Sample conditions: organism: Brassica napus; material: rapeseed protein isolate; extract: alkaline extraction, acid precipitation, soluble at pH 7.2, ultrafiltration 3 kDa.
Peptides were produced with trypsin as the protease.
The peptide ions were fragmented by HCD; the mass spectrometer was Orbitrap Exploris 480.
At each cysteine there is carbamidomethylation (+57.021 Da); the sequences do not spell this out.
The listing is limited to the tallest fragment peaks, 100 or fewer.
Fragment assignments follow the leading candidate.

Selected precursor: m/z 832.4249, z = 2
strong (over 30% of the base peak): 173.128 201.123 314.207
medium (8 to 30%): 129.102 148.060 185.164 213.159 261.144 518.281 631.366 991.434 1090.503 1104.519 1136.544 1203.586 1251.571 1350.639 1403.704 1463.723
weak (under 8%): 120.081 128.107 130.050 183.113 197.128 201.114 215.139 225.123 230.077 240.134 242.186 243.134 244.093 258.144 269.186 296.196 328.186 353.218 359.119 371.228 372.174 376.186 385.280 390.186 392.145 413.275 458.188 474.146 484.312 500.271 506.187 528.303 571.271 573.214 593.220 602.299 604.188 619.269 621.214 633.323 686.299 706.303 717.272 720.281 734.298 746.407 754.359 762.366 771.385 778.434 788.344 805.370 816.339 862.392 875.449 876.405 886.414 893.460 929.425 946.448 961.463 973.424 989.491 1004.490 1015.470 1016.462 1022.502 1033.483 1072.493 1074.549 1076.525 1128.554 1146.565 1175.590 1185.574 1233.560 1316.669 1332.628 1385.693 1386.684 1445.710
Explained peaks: 148.06: y1 +E, 261.14: y2 +L, 390.19: y3 +E, 518.28: y4 +K, 631.37: y5 +L, 778.43: y6 +F, 893.46: y7 +D, 1022.50: y8 +E, 1136.54: y9 +N, 1251.57: y10 +D, 1350.64: y11 +V, 1463.72: y12 +L, 201.12: b2 +TV, 314.21: b3 +L, 413.28: b4 +V, 528.30: b5 +D, 771.39: b7 +NE, 886.41: b8 +D, 1033.48: b9 +F, 1146.57: b10 +L, 1403.70: b12 +KE, 130.05: y1-H2O, 243.13: y2-H2O, 372.17: y3-H2O, 500.27: y4-H2O, 875.45: y7-H2O, 1004.49: y8-H2O, 1233.56: y10-H2O, 1332.63: y11-H2O, 1445.71: y12-H2O, 183.11: b2-H2O, 296.20: b3-H2O, 754.36: b7-NH3, 1015.47: b9-H2O, 1016.46: b9-NH3, 1128.55: b10-H2O, 1385.69: b12-H2O, 1386.68: b12-NH3, 173.13: a2, 385.28: a4, 185.16: int VL-CO, 213.16: int VL, 230.08: int DN, 240.13: int KE-H2O, 242.19: int LK, 244.09: int NE, 258.14: int KE, 328.19: int LVD, 353.22: int LKE-H2O, 359.12: int DNE, 371.23: int LKE, 376.19: int DFL, 392.15: int EDF, 458.19: int VDNE, 474.15: int DNED, 484.31: int LKEL, 506.19: int NEDF, 120.08: immonium F
Rank 1: TVLVDNEDFLKELE
Probability: 0.99
Mods: none | Error: +0.0 ppm | Intensity explained: 74% | Neutral mass: 1662.835 Da